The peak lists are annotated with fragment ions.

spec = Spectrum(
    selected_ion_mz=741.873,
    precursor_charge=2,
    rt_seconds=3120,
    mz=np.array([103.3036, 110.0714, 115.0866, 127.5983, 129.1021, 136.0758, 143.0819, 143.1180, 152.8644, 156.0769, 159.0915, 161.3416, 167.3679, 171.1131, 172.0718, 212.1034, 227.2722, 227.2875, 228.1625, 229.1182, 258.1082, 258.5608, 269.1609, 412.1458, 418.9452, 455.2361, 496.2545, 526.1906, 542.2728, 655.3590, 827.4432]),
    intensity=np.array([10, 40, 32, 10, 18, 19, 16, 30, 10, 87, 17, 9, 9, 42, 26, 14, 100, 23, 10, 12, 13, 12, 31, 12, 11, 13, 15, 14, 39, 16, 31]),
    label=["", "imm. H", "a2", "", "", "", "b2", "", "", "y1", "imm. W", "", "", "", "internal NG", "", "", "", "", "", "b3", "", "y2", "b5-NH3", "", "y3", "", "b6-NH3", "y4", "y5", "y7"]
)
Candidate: AADNGNLTAISWIH [very strong, 99%]
Modified residues: none
Formula: C65H99N19O21
Share of listed intensity explained: 52%
Backbone bonds with an ion: 8 of 13

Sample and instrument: For digestion, trypsin was used. Spectra were acquired by HCD fragmentation.